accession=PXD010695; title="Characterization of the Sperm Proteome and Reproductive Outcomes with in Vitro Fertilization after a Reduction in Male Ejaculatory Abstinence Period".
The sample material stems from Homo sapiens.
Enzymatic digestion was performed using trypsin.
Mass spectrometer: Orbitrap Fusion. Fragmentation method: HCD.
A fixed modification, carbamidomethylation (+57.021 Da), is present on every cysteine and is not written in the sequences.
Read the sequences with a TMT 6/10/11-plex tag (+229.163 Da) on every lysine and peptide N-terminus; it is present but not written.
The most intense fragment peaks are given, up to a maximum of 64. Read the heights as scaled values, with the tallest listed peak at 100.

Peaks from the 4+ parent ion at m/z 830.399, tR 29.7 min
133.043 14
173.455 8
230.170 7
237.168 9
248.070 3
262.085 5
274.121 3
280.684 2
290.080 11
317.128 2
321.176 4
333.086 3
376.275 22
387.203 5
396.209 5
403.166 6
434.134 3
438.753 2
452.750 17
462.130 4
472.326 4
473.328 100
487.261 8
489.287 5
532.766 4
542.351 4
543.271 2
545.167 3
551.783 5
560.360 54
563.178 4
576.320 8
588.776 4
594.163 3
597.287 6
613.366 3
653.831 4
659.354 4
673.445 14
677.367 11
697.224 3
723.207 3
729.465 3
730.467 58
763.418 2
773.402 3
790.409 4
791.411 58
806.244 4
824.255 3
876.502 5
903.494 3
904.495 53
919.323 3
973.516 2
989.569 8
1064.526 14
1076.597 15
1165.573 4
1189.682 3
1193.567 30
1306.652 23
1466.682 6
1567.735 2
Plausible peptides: {"ASTSTNICELCTCGDETLSCVGLSPK": "near certain"}
Molecular formula: C129[13C]8H230N34[15N]2O50S4 | Calculated mass: 3317.5653 Da | Share of listed intensity explained: 83% | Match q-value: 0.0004 | Protein match: Leucine-rich repeat-containing protein 37B (LRRC37B, Q96QE4) | Position in protein: 514-539 | Taxon: Homo sapiens | Order taken from the database: A1-T3, C13-T17, C20-V21
Assigned peaks: y1 (376.275), y2 (473.328), y2 2+ (237.168), y3 (560.360), y3 2+ (280.684), y4 (673.445), y5 (730.467), y7 (989.569), y8 (1076.597), y9 (1189.682), b3 (489.287), b4 (576.320), b5 (677.367), b6 (791.411), b7 (904.495), b8 (1064.526), b9 (1193.567), b10 (1306.652), b11 (1466.682), b12 (1567.735), y3-H2O (542.351), b5-H2O (659.354), b6-H2O (773.402), a6 (763.418), a7 (876.502), a9 (1165.573), internal SC (248.070), internal CT (262.085), internal IC (274.121), internal CE (290.080), internal CVG (317.128), internal CGD (333.086), internal ICE (403.166), internal TCGD (434.134), internal CGDE (462.130), C(cam) immonium (133.043), cleaved tag (230.170)